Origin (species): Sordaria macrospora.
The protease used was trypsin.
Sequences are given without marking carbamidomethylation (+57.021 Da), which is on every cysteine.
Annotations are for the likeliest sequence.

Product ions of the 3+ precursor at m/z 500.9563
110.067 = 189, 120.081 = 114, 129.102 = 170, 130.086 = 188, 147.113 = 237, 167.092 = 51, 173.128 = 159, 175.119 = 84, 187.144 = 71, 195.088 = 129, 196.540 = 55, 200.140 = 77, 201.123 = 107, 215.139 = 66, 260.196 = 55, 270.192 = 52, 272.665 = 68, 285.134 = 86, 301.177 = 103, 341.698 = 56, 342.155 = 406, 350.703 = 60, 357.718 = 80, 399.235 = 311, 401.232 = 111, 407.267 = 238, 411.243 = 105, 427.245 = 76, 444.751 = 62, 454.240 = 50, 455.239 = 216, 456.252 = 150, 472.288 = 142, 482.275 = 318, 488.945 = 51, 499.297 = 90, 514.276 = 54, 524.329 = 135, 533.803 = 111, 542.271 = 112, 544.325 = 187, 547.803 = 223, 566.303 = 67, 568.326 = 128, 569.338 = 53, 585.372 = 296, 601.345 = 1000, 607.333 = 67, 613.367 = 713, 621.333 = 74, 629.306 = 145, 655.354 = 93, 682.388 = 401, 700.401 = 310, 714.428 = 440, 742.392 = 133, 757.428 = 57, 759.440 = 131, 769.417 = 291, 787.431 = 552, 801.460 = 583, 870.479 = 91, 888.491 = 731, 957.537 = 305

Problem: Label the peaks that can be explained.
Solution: 147.113 y1 +K | 260.196 y2 +L | 407.267 y3 +F | 544.325 y4 +H | 272.665 y4²⁺ | 601.345 y5 +G | 301.177 y5²⁺ | 714.428 y6 +L | 357.718 y6²⁺ | 801.460 y7 +S | 401.232 y7²⁺ | 888.491 y8 +S | 444.751 y8²⁺ | 270.192 b2 +RL | 399.235 b3 +E | 613.367 b5 +TL | 700.401 b6 +S | 350.703 b6²⁺ | 787.431 b7 +S | 957.537 b9 +LG | 547.803 b10²⁺ +H | 621.333 b11²⁺ +F | 129.102 y1-H2O | 130.086 y1-NH3 | 870.479 y8-H2O | 607.333 y11-H2O²⁺ | 482.275 b4-H2O | 682.388 b6-H2O | 341.698 b6-H2O²⁺ | 769.417 b7-H2O | 585.372 a5 | 759.440 a7 | 167.092 GH-CO internal | 173.128 LS-CO internal | 187.144 TL-CO internal | 195.088 GH internal | 201.123 LS internal | 215.139 TL internal | 285.134 HF internal | 342.155 GHF internal | 455.239 LGHF internal | 120.081 Imm-F

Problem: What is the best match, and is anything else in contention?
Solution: RLETLSSLGHFLK
Certainty: 0.99

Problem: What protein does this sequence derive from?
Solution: HPt domain-containing protein (SMACR_06235, A0A8S8ZMH7), residues 74 to 86.

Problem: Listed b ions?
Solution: b2, b3, b5, b6, b7, b9, b10 and b11.

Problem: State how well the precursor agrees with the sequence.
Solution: +0.7 ppm, based on a calculated m/z of 500.9559.